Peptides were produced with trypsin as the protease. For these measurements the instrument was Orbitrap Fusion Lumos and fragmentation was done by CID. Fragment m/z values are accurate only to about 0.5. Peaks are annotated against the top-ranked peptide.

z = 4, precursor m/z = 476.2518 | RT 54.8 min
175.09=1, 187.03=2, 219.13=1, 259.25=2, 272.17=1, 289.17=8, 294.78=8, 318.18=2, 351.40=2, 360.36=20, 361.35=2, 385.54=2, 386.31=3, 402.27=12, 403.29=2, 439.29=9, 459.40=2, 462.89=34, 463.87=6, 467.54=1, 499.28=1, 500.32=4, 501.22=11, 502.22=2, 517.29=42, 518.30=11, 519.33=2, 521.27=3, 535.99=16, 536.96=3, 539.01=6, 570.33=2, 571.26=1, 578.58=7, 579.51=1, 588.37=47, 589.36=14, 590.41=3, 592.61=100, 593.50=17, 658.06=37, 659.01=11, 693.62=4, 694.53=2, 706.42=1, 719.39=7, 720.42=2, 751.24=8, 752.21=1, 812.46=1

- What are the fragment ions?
  259.25: y(4)^2, 289.17: y(2), 294.78: y(5)^2, 360.36: y(6)^2, 402.27: y(3), 439.29: b(12)^3, 462.89: b(13)^3, 500.32: y(4)-17, 501.22: b(14)^3, 517.29: y(4), 518.30: y(4) 13C, 535.99: b(10)^2, 570.33: y(5)-18, 588.37: y(5), 589.36: y(5) 13C, 592.61: b(11)^2, 658.06: b(12)^2, 693.62: b(13)^2, 719.39: y(6), 720.42: y(6) 13C, 751.24: b(14)^2

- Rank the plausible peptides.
  IGHLHLNMPGIMADLNR
Estimated confidence: confident
Other possibilities: -

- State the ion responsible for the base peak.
  That peak, m/z 592.61, is b(11)^2: the first 11 residues (IGHLHLNMPGI), charge 2+.

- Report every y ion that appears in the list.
  y2, y3, y4, y5 and y6.